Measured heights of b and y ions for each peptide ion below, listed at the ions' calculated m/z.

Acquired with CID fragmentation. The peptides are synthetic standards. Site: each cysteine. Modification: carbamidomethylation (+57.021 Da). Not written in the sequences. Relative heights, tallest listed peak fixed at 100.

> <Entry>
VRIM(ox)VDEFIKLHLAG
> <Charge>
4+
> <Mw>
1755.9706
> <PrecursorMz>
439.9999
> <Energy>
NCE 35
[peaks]
* 147.076[3] "y(2)"
* 185.134[4] "b(3)^2+"
* 199.113[1] "y(4)^2+"
* 213.471[1] "y(6)^3+"
* 251.166[1] "y(7)^3+"
* 256.177[20] "b(2)"
* 258.652[15] "b(4)^2+"
* 260.160[5] "y(3)"
* 300.188[1] "y(8)^3+"
* 308.186[6] "b(5)^2+"
* 319.703[1] "y(6)^2+"
* 343.203[1] "y(9)^3+"
* 365.699[5] "b(6)^2+"
* 369.261[18] "b(3)"
* 376.245[5] "y(7)^2+"
* 397.219[9] "y(4)"
* 414.568[22] "y(11)^3+"
* 416.565[6] "b(10)^3+"
* 430.221[4] "b(7)^2+"
* 449.779[7] "y(8)^2+"
* 454.260[1] "b(11)^3+"
* 463.580[5] "y(12)^3+"
* 499.946[48] "b(12)^3+"
* 501.274[50] "y(13)^3+"
* 503.755[9] "b(8)^2+"
* 510.303[3] "y(5)"
* 514.300[19] "y(9)^2+"
* 516.296[23] "b(4)"
* 537.641[18] "b(13)^3+"
* 553.308[100] "y(14)^3+"
* 560.297[1] "b(9)^2+"
* 571.814[38] "y(10)^2+"
* 615.365[3] "b(5)"
* 621.348[91] "y(11)^2+"
* 624.344[2] "b(10)^2+"
* 638.398[4] "y(6)"
* 694.866[4] "y(12)^2+"
* 730.392[1] "b(6)"
* 749.416[17] "b(12)^2+"
* 751.408[5] "y(13)^2+"
* 751.482[5] "y(7)"
* 859.434[2] "b(7)"
* 898.551[1] "y(8)"
* 1006.503[1] "b(8)"
* 1027.594[1] "y(9)"
* 1119.587[1] "b(9)"

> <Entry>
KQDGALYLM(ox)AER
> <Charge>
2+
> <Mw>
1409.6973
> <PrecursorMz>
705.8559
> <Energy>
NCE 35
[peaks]
* 257.161[7] "b(2)"
* 304.162[2] "y(2)"
* 307.169[1] "b(6)^2+"
* 372.188[40] "b(3)"
* 375.199[17] "y(3)"
* 399.694[11] "y(6)^2+"
* 429.209[6] "b(4)"
* 445.243[3] "b(8)^2+"
* 456.236[6] "y(7)^2+"
* 491.755[2] "y(8)^2+"
* 500.246[13] "b(5)"
* 520.266[5] "y(9)^2+"
* 522.234[29] "y(4)"
* 554.279[3] "b(10)^2+"
* 613.330[37] "b(6)"
* 618.800[6] "b(11)^2+"
* 635.318[33] "y(5)"
* 641.808[55] "y(11)^2+"
* 776.394[15] "b(7)"
* 798.381[70] "y(6)"
* 889.478[8] "b(8)"
* 911.466[56] "y(7)"
* 982.503[20] "y(8)"
* 1036.513[11] "b(9)"
* 1039.524[100] "y(9)"
* 1107.550[2] "b(10)"
* 1154.551[72] "y(10)"
* 1236.593[19] "b(11)"
* 1282.610[56] "y(11)"

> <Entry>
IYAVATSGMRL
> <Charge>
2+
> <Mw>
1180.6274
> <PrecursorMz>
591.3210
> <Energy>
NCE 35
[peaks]
* 277.155[17] "b(2)"
* 282.152[1] "y(5)^2+"
* 288.203[5] "y(2)"
* 348.192[21] "b(3)"
* 368.195[1] "y(7)^2+"
* 419.243[18] "y(3)"
* 447.260[16] "b(4)"
* 453.247[2] "y(9)^2+"
* 476.265[23] "y(4)"
* 518.297[18] "b(5)"
* 525.774[100] "b(10)^2+"
* 534.779[8] "y(10)^2+"
* 563.297[29] "y(5)"
* 619.345[5] "b(6)"
* 664.345[29] "y(6)"
* 706.377[5] "b(7)"
* 735.382[40] "y(7)"
* 763.398[2] "b(8)"
* 834.450[16] "y(8)"
* 894.439[4] "b(9)"
* 905.487[30] "y(9)"
* 1050.540[4] "b(10)"
* 1068.551[1] "y(10)"

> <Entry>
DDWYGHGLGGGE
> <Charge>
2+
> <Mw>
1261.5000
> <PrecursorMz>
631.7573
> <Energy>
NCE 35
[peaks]
* 205.082[10] "y(2)"
* 231.061[6] "b(2)"
* 262.103[8] "y(3)"
* 319.125[29] "y(4)"
* 342.159[6] "y(8)^2+"
* 416.156[4] "b(7)^2+"
* 417.140[40] "b(3)"
* 423.691[1] "y(9)^2+"
* 432.209[4] "y(5)"
* 472.698[5] "b(8)^2+"
* 489.230[35] "y(6)"
* 501.209[45] "b(9)^2+"
* 516.730[100] "y(10)^2+"
* 529.720[13] "b(10)^2+"
* 558.231[71] "b(11)^2+"
* 574.244[54] "y(11)^2+"
* 580.204[20] "b(4)"
* 626.289[3] "y(7)"
* 683.311[61] "y(8)"
* 774.284[25] "b(6)"
* 831.306[7] "b(7)"
* 846.374[74] "y(9)"
* 944.390[87] "b(8)"
* 1001.411[52] "b(9)"
* 1032.453[12] "y(10)"
* 1058.433[19] "b(10)"
* 1115.454[42] "b(11)"
* 1147.480[1] "y(11)"

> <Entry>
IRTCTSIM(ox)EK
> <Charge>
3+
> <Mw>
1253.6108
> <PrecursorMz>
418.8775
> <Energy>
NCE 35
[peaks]
* 147.113[3] "y(1)"
* 186.124[1] "b(3)^2+"
* 212.099[1] "y(3)^2+"
* 266.139[10] "b(4)^2+"
* 268.641[9] "y(4)^2+"
* 270.192[12] "b(2)"
* 276.155[4] "y(2)"
* 312.157[22] "y(5)^2+"
* 316.663[49] "b(5)^2+"
* 360.179[49] "b(6)^2+"
* 362.681[18] "y(6)^2+"
* 371.240[5] "b(3)"
* 423.191[15] "y(3)"
* 442.696[1] "y(7)^2+"
* 490.239[6] "b(8)^2+"
* 493.220[22] "y(8)^2+"
* 531.271[16] "b(4)"
* 536.275[100] "y(4)"
* 554.760[6] "b(9)^2+"
* 571.271[11] "y(9)^2+"
* 623.307[86] "y(5)"
* 632.318[15] "b(5)"
* 719.350[10] "b(6)"
* 724.355[13] "y(6)"
* 832.435[1] "b(7)"

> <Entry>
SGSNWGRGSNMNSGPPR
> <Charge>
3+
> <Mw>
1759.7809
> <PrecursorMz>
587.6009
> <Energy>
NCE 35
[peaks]
* 175.119[3] "y(1)"
* 185.116[1] "y(3)^2+"
* 232.093[3] "b(3)"
* 257.143[1] "y(5)^2+"
* 272.172[2] "y(2)"
* 314.164[4] "y(6)^2+"
* 346.136[5] "b(4)"
* 369.224[29] "y(3)"
* 373.172[1] "b(7)^2+"
* 379.684[8] "y(7)^2+"
* 401.683[1] "b(8)^2+"
* 426.246[56] "y(4)"
* 436.706[8] "y(8)^2+"
* 445.199[4] "b(9)^2+"
* 480.222[3] "y(9)^2+"
* 502.221[16] "b(10)^2+"
* 508.733[2] "y(10)^2+"
* 513.278[73] "y(5)"
* 532.215[20] "b(5)"
* 567.741[53] "b(11)^2+"
* 615.294[100] "y(12)^2+"
* 624.762[33] "b(12)^2+"
* 627.321[60] "y(6)"
* 668.278[31] "b(13)^2+"
* 696.789[12] "b(14)^2+"
* 708.333[58] "y(13)^2+"
* 745.315[7] "b(15)^2+"
* 745.338[7] "b(7)"
* 758.361[14] "y(7)"
* 765.355[37] "y(14)^2+"
* 793.842[4] "b(16)^2+"
* 802.359[3] "b(8)"
* 808.871[16] "y(15)^2+"
* 872.404[7] "y(8)"
* 889.391[6] "b(9)"
* 959.436[1] "y(9)"
* 1003.434[7] "b(10)"
* 1016.458[2] "y(10)"
* 1134.474[5] "b(11)"
* 1248.517[1] "b(12)"
* 1392.571[1] "b(14)"

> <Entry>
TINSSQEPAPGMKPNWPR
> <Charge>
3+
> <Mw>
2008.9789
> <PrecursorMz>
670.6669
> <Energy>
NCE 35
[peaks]
* 215.139[13] "b(2)"
* 229.629[1] "y(3)^2+"
* 272.172[1] "y(2)"
* 329.182[7] "b(3)"
* 335.177[1] "y(5)^2+"
* 399.224[3] "y(6)^2+"
* 416.214[4] "b(4)"
* 458.251[2] "y(3)"
* 493.255[2] "y(8)^2+"
* 503.246[4] "b(5)"
* 541.782[19] "y(9)^2+"
* 572.294[1] "y(4)"
* 577.300[3] "y(10)^2+"
* 625.827[100] "y(11)^2+"
* 631.305[9] "b(6)"
* 669.347[1] "y(5)"
* 690.348[44] "y(12)^2+"
* 719.853[1] "b(14)^2+"
* 760.347[11] "b(7)"
* 776.875[1] "b(15)^2+"
* 797.442[1] "y(6)"
* 797.893[75] "y(14)^2+"
* 857.400[1] "b(8)"
* 928.437[3] "b(9)"
* 928.482[3] "y(7)"
* 1025.490[1] "b(10)"
* 1082.511[1] "b(11)"
* 1082.556[1] "y(9)"
* 1213.552[1] "b(12)"
* 1250.646[1] "y(11)"

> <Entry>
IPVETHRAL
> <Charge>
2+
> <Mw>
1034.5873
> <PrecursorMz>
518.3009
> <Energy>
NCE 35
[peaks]
* 203.139[1] "y(2)"
* 211.144[3] "b(2)"
* 248.653[1] "y(4)^2+"
* 299.177[1] "y(5)^2+"
* 310.213[2] "b(3)"
* 339.184[1] "b(6)^2+"
* 359.240[3] "y(3)"
* 363.698[1] "y(6)^2+"
* 413.233[7] "y(7)^2+"
* 417.235[5] "b(7)^2+"
* 439.255[5] "b(4)"
* 452.754[15] "b(8)^2+"
* 461.759[100] "y(8)^2+"
* 496.299[8] "y(4)"
* 540.303[1] "b(5)"
* 597.347[9] "y(5)"
* 677.362[1] "b(6)"
* 726.389[12] "y(6)"
* 825.458[10] "y(7)"
* 833.463[1] "b(7)"
* 904.500[1] "b(8)"
* 922.510[3] "y(8)"

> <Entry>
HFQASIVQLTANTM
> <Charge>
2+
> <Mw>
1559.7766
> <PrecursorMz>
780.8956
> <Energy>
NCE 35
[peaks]
* 251.106[2] "y(2)"
* 285.135[1] "b(2)"
* 365.149[4] "y(3)"
* 392.211[1] "b(7)^2+"
* 413.193[1] "b(3)"
* 436.186[3] "y(4)"
* 456.240[1] "b(8)^2+"
* 484.230[3] "b(4)"
* 512.782[1] "b(9)^2+"
* 537.234[14] "y(5)"
* 563.306[3] "b(10)^2+"
* 571.262[2] "b(5)"
* 598.825[1] "b(11)^2+"
* 650.318[12] "y(6)"
* 655.846[3] "b(12)^2+"
* 684.346[15] "b(6)"
* 706.370[100] "b(13)^2+"
* 783.415[2] "b(7)"
* 877.445[10] "y(8)"
* 911.473[15] "b(8)"
* 990.529[2] "y(9)"
* 1024.557[37] "b(9)"
* 1077.561[2] "y(10)"
* 1125.605[20] "b(10)"
* 1148.598[1] "y(11)"
* 1196.642[16] "b(11)"
* 1276.657[1] "y(12)"
* 1310.685[7] "b(12)"
* 1411.733[1] "b(13)"

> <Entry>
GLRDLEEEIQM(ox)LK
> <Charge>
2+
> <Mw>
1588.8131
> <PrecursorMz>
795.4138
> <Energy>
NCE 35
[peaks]
* 260.197[4] "y(2)"
* 327.214[8] "b(3)"
* 389.212[4] "y(6)^2+"
* 407.209[5] "b(7)^2+"
* 407.232[5] "y(3)"
* 442.241[13] "b(4)"
* 471.730[3] "b(8)^2+"
* 518.255[23] "y(8)^2+"
* 528.272[12] "b(9)^2+"
* 535.291[16] "y(4)"
* 555.325[11] "b(5)"
* 592.301[1] "b(10)^2+"
* 632.310[3] "y(10)^2+"
* 648.375[28] "y(5)"
* 665.819[8] "b(11)^2+"
* 684.367[22] "b(6)"
* 722.361[6] "b(12)^2+"
* 766.903[91] "y(12)^2+"
* 777.417[100] "y(6)"
* 813.410[10] "b(7)"
* 906.460[17] "y(7)"
* 942.453[27] "b(8)"
* 1035.503[12] "y(8)"
* 1055.537[51] "b(9)"
* 1148.587[10] "y(9)"
* 1183.595[26] "b(10)"
* 1263.614[7] "y(10)"
* 1330.631[25] "b(11)"
* 1443.715[26] "b(12)"

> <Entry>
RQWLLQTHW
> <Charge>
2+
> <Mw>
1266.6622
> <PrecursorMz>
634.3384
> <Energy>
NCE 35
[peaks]
* 205.097[3] "y(1)"
* 285.167[4] "b(2)"
* 286.135[1] "y(4)^2+"
* 292.669[1] "b(4)^2+"
* 342.156[32] "y(2)"
* 349.211[2] "b(5)^2+"
* 413.240[1] "b(6)^2+"
* 443.204[23] "y(3)"
* 463.764[9] "b(7)^2+"
* 471.246[6] "b(3)"
* 492.259[1] "y(7)^2+"
* 532.293[100] "b(8)^2+"
* 556.288[4] "y(8)^2+"
* 571.262[10] "y(4)"
* 584.330[23] "b(4)"
* 684.346[14] "y(5)"
* 697.414[44] "b(5)"
* 797.430[8] "y(6)"
* 825.473[71] "b(6)"
* 926.521[94] "b(7)"
* 983.510[5] "y(7)"
* 1063.580[16] "b(8)"
* 1111.568[3] "y(8)"

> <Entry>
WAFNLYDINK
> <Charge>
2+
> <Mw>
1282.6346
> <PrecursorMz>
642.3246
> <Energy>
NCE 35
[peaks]
* 258.124[23] "b(2)"
* 261.156[11] "y(2)"
* 374.240[16] "y(3)"
* 383.211[1] "y(6)^2+"
* 405.192[13] "b(3)"
* 489.267[31] "y(4)"
* 513.766[11] "y(8)^2+"
* 519.235[8] "b(4)"
* 549.285[2] "y(9)^2+"
* 632.319[35] "b(5)"
* 652.330[64] "y(5)"
* 765.414[21] "y(6)"
* 795.382[11] "b(6)"
* 879.457[46] "y(7)"
* 910.409[13] "b(7)"
* 1023.493[10] "b(8)"
* 1026.526[100] "y(8)"
* 1097.563[15] "y(9)"
* 1137.536[6] "b(9)"